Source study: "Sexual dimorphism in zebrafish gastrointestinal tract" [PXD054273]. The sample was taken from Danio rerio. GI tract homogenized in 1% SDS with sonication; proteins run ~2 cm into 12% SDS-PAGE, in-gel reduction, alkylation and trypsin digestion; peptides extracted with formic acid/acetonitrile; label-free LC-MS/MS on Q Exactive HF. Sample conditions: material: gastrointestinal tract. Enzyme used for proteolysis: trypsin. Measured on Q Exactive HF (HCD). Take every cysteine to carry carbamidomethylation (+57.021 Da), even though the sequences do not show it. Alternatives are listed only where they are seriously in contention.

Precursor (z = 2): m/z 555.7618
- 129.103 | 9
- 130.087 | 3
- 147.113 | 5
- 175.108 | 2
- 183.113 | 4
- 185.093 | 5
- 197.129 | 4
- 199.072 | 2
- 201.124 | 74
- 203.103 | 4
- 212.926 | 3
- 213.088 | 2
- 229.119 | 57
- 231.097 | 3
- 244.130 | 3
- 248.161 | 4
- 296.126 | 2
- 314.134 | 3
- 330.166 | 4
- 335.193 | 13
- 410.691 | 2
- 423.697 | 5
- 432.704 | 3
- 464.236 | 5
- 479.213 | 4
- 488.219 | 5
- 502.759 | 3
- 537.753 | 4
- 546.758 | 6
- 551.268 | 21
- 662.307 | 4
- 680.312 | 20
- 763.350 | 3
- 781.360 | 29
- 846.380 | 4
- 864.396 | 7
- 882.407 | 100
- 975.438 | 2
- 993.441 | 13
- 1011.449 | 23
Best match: VETTESESTK (99%)
Chemical formula: C44H75N11O22; Theoretical neutral mass: 1109.5088 Da; Mass error: +0.2 ppm; Species: Danio rerio
Matched peaks: 129.103: y1-H2O, 130.087: y1-NH3, 147.113: y1, 175.108: internal TT-CO, 185.093: internal TT-H2O, 201.124: a2, 203.103: internal TT, 213.088: internal ET-H2O, 229.119: b2, 231.097: internal ET, 248.161: y2, 330.166: b3, 335.193: y3, 432.704: y8-H2O^2, 464.236: y4, 546.758: precursor-H2O^2, 551.268: y5, 662.307: y6-H2O, 680.312: y6, 763.350: y7-H2O, 781.360: y7, 864.396: y8-H2O, 882.407: y8, 993.441: y9-H2O, 1011.449: y9